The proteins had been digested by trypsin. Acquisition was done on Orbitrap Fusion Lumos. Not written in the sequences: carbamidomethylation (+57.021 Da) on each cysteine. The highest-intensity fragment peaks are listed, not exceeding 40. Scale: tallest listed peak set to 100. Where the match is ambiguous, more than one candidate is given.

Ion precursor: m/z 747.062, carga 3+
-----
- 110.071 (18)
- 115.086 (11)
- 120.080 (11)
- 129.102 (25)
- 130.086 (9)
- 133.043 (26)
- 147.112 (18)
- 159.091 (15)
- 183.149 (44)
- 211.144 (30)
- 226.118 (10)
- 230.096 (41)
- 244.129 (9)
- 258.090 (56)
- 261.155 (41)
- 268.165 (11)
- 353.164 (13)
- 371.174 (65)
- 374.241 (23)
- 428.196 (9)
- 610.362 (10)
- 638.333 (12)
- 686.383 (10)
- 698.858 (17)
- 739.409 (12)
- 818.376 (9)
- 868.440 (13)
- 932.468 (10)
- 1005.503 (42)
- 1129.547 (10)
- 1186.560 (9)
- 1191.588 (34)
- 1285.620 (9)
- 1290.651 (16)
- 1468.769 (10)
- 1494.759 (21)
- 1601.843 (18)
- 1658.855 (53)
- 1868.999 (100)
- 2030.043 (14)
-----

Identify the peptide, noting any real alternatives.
{"LPCPLGPLTVWHEEHVLNK": "99%"}

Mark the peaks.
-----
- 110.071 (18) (Imm-H)
- 115.086 (11) (?)
- 120.080 (11) (?)
- 129.102 (25) (y1-H2O)
- 130.086 (9) (y1-NH3)
- 133.043 (26) (Imm-C(cam))
- 147.112 (18) (y1)
- 159.091 (15) (Imm-W)
- 183.149 (44) (a2)
- 211.144 (30) (b2)
- 226.118 (10) (?)
- 230.096 (41) (int. PC-CO)
- 244.129 (9) (y2-NH3)
- 258.090 (56) (int. PC)
- 261.155 (41) (y2)
- 268.165 (11) (int. PLG)
- 353.164 (13) (b3-H2O)
- 371.174 (65) (b3)
- 374.241 (23) (y3)
- 428.196 (9) (int. CPLG)
- 610.362 (10) (y5)
- 638.333 (12) (b6)
- 686.383 (10) (?)
- 698.858 (17) (?)
- 739.409 (12) (y6)
- 818.376 (9) (?)
- 868.440 (13) (y7)
- 932.468 (10) (?)
- 1005.503 (42) (y8)
- 1129.547 (10) (?)
- 1186.560 (9) (?)
- 1191.588 (34) (y9)
- 1285.620 (9) (?)
- 1290.651 (16) (y10)
- 1468.769 (10) (?)
- 1494.759 (21) (?)
- 1601.843 (18) (y13)
- 1658.855 (53) (y14)
- 1868.999 (100) (y16)
- 2030.043 (14) (?)
-----

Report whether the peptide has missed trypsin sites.
No, none.

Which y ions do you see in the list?
y1, y2, y3, y5, y6, y7, y8, y9, y10, y13, y14 and y16.

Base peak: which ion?
That peak, m/z 1868.999, is y16: the last 16 residues (PLGPLTVWHEEHVLNK), charge 1+.